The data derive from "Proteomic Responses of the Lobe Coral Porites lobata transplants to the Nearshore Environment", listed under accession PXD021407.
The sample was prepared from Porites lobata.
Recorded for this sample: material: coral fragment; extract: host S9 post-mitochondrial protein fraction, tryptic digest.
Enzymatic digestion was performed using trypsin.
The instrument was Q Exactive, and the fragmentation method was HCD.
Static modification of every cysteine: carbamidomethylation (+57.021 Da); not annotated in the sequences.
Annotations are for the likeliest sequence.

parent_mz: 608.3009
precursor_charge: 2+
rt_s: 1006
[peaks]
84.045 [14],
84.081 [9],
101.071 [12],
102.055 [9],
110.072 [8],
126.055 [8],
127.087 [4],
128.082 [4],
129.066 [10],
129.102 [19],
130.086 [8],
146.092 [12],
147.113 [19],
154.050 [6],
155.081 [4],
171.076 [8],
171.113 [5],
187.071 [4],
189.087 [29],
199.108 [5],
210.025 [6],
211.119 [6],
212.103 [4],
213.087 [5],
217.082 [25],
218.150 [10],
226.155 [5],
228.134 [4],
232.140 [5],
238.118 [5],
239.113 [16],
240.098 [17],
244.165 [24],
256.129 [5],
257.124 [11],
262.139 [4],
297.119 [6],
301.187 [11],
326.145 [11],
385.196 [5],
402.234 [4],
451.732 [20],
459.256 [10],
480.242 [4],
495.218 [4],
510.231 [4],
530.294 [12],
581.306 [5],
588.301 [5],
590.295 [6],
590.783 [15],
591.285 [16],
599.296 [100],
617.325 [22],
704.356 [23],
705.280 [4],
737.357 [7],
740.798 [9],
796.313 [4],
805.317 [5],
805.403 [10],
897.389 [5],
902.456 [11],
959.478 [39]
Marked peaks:
84.045,Q-NH3 immonium
84.081,K-NH3 immonium
101.071,a1
127.087,internal GP-CO
129.066,internal AG
129.102,y1-H2O
130.086,y1-NH3
147.113,y1
155.081,internal GP
171.076,internal TS-H2O
171.113,internal PT-CO
189.087,internal TS
199.108,internal PT
226.155,y2-H2O
238.118,internal GPT-H2O
239.113,b2-H2O
240.098,b2-NH3
244.165,y2
256.129,internal GPT
257.124,b2
297.119,b3-NH3
301.187,y3
402.234,y4
451.732,y10++
459.256,y5
480.242,y11++
495.218,b5-NH3
530.294,y6
599.296,p-H2O++
617.325,y7
704.356,y8
805.403,y9
902.456,y10
959.478,y11
Candidate: QQGPTSSAGTGPK, probability 99%
PTMs: none; Chemical formula: C49H82N16O20; Calculated monoisotopic mass: 1214.5891 Da; Precursor mass error: -1.5 ppm; Explained intensity: 70%; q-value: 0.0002